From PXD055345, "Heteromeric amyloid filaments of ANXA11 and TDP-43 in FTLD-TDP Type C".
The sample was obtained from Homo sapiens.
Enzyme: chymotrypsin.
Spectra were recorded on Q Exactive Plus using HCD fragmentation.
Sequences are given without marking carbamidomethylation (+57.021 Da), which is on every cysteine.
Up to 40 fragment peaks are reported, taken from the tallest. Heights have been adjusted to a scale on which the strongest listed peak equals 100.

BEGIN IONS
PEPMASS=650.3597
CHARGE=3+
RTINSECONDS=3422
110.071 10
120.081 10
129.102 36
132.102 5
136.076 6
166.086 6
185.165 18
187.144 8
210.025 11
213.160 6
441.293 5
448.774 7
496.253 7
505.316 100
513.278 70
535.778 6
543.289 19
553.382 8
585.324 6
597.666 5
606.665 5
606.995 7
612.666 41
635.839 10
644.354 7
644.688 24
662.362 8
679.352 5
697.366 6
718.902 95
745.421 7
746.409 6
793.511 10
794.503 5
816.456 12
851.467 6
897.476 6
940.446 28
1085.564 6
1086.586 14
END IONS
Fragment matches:
m/z 132.10: y(1)
m/z 441.29: y(8)²⁺
m/z 505.32: y(10)²⁺
m/z 718.90: y(15)²⁺
m/z 513.28: b(5)
m/z 697.37: b(7)
m/z 940.45: b(10)
m/z 213.16: y(2)-H2O
m/z 793.51: y(7)-NH3
m/z 496.25: b(5)-NH3
m/z 679.35: b(7)-H2O
m/z 644.35: parent-H2O³⁺
m/z 644.69: parent-NH3³⁺
Call: RLAGDPSAGDGAAPRVRAVL (prob. 90%)
Monoisotopic mass: 1948.0603 Da | Precursor error: -1.5 ppm | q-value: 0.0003 | Protein match: Chronophin (PDXP, Q96GD0) | Position in protein: 128-147 | Neutral mass: 1948.057 Da | Order taken from the database: R1-D5, P6-S7, A8-D10, G11-A12, A13-V19